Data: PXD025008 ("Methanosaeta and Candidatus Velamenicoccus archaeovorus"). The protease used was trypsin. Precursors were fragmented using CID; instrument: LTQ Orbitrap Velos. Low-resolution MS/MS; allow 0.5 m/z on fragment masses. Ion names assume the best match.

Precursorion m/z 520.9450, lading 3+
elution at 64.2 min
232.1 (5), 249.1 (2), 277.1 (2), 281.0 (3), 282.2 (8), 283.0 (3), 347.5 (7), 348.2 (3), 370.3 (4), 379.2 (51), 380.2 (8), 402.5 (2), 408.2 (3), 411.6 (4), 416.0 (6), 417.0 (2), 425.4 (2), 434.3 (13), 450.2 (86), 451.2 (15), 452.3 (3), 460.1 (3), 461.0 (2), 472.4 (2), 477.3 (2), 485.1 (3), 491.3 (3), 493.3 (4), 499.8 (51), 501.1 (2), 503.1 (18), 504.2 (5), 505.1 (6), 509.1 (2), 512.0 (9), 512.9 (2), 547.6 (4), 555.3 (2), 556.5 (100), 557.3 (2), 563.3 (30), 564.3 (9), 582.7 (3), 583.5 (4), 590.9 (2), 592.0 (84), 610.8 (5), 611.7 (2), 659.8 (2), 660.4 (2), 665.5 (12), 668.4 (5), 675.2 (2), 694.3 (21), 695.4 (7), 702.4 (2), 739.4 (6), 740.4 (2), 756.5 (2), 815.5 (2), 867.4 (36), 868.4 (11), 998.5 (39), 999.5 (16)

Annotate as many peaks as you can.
[(232.1, "y2 +GR"), (379.2, "y3 +F"), (450.2, "y4 +A"), (563.3, "y5 +L"), (694.3, "y6 +M"), (512.0, "y9^2+ +EAQ"), (555.3, "y10^2+ +S"), (668.4, "b7"), (739.4, "b8 +A"), (370.3, "b8^2+"), (867.4, "b9 +Q"), (998.5, "b10 +M"), (499.8, "b10^2+"), (556.5, "b11^2+ +L"), (592.0, "b12^2+ +A"), (665.5, "b13^2+ +F"), (434.3, "b5-H2O or b9^2+"), (503.1, "y9-H2O^2+ or y9-NH3^2+"), (380.2, "y3 isotope"), (451.2, "y4 isotope"), (564.3, "y5 isotope"), (695.4, "y6 isotope"), (740.4, "b8 isotope"), (868.4, "b9 isotope"), (999.5, "b10 isotope")]

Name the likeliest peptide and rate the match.
LPGALSEAQMLAFGR (99%)

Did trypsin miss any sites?
There are none.

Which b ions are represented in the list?
b7, b8, b9, b10, b11, b12 and b13.

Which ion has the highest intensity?
The peak at m/z 556.5 is b11^2+: the first 11 residues (LPGALSEAQML), charge 2+.